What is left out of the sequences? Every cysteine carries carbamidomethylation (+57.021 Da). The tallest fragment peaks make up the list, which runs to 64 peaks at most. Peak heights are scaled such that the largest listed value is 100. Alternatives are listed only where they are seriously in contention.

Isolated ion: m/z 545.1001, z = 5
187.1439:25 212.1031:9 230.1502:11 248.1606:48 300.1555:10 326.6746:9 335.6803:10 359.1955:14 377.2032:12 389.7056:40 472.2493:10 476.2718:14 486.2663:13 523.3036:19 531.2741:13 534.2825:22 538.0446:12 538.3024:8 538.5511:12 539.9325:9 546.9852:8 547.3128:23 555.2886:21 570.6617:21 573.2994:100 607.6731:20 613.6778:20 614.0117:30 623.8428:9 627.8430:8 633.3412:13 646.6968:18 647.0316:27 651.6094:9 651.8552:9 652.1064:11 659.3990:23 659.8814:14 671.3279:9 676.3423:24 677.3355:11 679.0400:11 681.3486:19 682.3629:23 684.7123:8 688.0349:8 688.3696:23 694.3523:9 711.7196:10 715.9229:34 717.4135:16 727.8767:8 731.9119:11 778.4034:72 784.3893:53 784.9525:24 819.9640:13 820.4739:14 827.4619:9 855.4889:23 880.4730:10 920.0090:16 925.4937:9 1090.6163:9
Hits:
#1 TLRDSPNVEAAHLARPIYGLAVETK (firm, 99%)
Mods: none
Monoisotopic mass: 2720.4610 Da
Backbone bonds with an ion: 17 of 24
Protein's organism: Homo sapiens
Observed mass: 2720.464 Da
Matched peaks:
187.1439 25 a2
212.1031 9 internal PN
230.1502 11 y2-H2O
248.1606 48 y2
300.1555 10 internal VEA
326.6746 9 b6-H2O(2+)
335.6803 10 b6(2+)
359.1955 14 y3-H2O
377.2032 12 y3
389.7056 40 none
472.2493 10 internal LRDS
476.2718 14 y4
486.2663 13 b4
523.3036 19 y14(3+)
531.2741 13 none
534.2825 22 none
538.0446 12 none
538.3024 8 none
538.5511 12 none
539.9325 9 none
546.9852 8 y15(3+)
547.3128 23 y5
555.2886 21 b5-H2O
570.6617 21 y16(3+)
573.2994 100 b5
607.6731 20 none
613.6778 20 y17(3+)
614.0117 30 y17(3+) isotope
623.8428 9 none
627.8430 8 none
633.3412 13 none
646.6968 18 y18(3+)
647.0316 27 y18(3+) isotope
651.6094 9 none
651.8552 9 none
652.1064 11 none
659.3990 23 none
659.8814 14 none
671.3279 9 none
676.3423 24 none
677.3355 11 none
679.0400 11 none
681.3486 19 none
682.3629 23 none
684.7123 8 y19(3+)
688.0349 8 b19(3+)
688.3696 23 none
694.3523 9 b13-NH3(2+)
711.7196 10 none
715.9229 34 y13(2+)
717.4135 16 y7
727.8767 8 none
731.9119 11 none
778.4034 72 none
784.3893 53 b7
784.9525 24 none
819.9640 13 y15(2+)
820.4739 14 none
827.4619 9 none
855.4889 23 y16(2+)
880.4730 10 y8
920.0090 16 y17(2+)
925.4937 9 none
1090.6163 9 y10

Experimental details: Organism of origin: Homo sapiens. Recorded for this sample: strain: U2OS; treatment: hydroxyurea; time: 24 h; extract: His10-SUMO-2 conjugate purification (denaturing). Cleavage enzyme: trypsin. MS/MS fragmentation: HCD.